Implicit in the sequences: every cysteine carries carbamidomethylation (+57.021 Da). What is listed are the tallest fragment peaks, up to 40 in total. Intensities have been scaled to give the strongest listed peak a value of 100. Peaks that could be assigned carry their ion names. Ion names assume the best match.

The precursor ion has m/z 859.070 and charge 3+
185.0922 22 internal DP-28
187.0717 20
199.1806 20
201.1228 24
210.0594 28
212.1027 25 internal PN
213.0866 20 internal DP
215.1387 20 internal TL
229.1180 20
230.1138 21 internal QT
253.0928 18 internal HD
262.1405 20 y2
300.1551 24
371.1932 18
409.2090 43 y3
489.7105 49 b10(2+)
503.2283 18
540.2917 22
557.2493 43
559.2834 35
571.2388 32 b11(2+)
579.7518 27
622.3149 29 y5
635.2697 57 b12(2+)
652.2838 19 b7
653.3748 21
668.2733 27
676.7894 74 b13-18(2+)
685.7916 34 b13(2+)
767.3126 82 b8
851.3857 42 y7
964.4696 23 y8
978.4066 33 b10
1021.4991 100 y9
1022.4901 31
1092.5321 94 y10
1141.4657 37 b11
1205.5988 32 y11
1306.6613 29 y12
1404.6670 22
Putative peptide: PGMAGTHDPNYQTLAGLNDNVFDK 0.99
Formula: C111H167N31O38S
Calculated monoisotopic mass: 2574.1809 Da
Intensity explained: 70%
Bond coverage: 13 of 23
Protein's organism: Caenorhabditis elegans
Neutral mass: 2574.188 Da
Order taken from the database: P1-H7, P9-N10, N18-D19, N20-V21, D23-K24

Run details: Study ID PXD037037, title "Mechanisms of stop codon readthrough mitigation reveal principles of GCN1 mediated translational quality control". Species listed for the study: Caenorhabditis elegans and Homo sapiens. The protein sample was treated with trypsin for digestion. Spectra were recorded on Q Exactive HF using HCD fragmentation.